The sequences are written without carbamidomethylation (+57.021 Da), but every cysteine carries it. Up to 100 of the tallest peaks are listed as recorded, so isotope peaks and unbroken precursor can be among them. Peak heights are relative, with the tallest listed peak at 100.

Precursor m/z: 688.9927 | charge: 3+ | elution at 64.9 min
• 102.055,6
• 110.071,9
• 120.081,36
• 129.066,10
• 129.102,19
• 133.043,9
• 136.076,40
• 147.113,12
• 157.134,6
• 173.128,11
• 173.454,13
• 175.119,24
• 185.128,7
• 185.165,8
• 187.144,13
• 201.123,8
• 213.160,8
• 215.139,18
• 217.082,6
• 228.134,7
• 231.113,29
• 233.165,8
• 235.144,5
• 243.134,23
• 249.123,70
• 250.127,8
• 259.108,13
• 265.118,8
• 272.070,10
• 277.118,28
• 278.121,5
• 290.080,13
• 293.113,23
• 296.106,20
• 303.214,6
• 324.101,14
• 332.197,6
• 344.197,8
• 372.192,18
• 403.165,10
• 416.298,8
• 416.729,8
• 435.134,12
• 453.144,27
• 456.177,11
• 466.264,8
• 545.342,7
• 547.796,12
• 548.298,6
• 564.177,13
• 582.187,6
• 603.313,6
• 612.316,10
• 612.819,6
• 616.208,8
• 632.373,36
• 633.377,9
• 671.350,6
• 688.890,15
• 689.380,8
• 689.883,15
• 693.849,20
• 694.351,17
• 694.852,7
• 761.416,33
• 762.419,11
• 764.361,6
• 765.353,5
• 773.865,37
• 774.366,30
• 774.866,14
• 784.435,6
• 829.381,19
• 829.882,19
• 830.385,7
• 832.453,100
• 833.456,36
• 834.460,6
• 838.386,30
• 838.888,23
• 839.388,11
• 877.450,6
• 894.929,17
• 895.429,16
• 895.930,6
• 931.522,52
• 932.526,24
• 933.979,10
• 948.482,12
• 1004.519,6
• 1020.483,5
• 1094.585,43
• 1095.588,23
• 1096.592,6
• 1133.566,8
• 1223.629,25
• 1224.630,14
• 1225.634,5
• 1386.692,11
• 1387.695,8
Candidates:
  EFLECYEYVAESELKR (very strong)
Chemical formula: C92H137N21O31S | Precursor mass error: +2.5 ppm | Explained intensity: 81% | Bond coverage: 14 of 15 | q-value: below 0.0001 | Organism: Sulfurospirillum multivorans | Measured neutral mass: 2063.956 Da
Marked peaks:
102.055  a1+
120.081  F immonium
133.043  C(cam) immonium
136.076  Y immonium
175.119  y1+
215.139  int(LE-CO)
217.082  int(ES)
243.134  int(LE)
249.123  a2+
250.127  a2+ M+1
259.108  b2-H2O+
265.118  int(YE-CO)
272.070  int(EC-H2O)
277.118  b2+
278.121  b2+ M+1
290.080  int(EC)
293.113  int(YE)
296.106  int(CY-CO)
303.214  y2+
324.101  int(CY)
372.192  b3-H2O+
403.165  int(LEC)
416.298  y3+
416.729  y7++
435.134  int(ECY-H2O)
453.144  int(ECY)
456.177  int(YEY)
466.264  y8++
545.342  y4+
547.796  y9++
548.298  y9++ M+1
582.187  int(ECYE)
603.313  y10-H2O++
612.316  y10++
612.819  y10++ M+1
616.208  int(CYEY)
632.373  y5+
633.377  y5+ M+1
693.849  y11++
694.351  y11++ M+1
694.852  y11++ M+2
761.416  y6+
762.419  y6+ M+1
765.353  y12-NH3++
773.865  y12++
774.366  y12++ M+1
774.866  y12++ M+2
829.381  y13-H2O++
829.882  y13-H2O++ M+1
830.385  y13-H2O++ M+2
832.453  y7+
833.456  y7+ M+1
834.460  y7+ M+2
838.386  y13++
838.888  y13++ M+1
839.388  y13++ M+2
894.929  y14++
895.429  y14++ M+1
895.930  y14++ M+2
931.522  y8+
932.526  y8+ M+1
1094.585  y9+
1095.588  y9+ M+1
1096.592  y9+ M+2
1223.629  y10+
1224.630  y10+ M+1
1225.634  y10+ M+2
1386.692  y11+
1387.695  y11+ M+1

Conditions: The study's record names Sulfurospirillum multivorans and Sulfurospirillum cavolei NBRC 109482. Sample details: material: cells; extract: crude extract, short SDS gel cleanup. Proteins were subjected to digestion with trypsin. The instrument was Orbitrap Fusion, and the fragmentation method was HCD.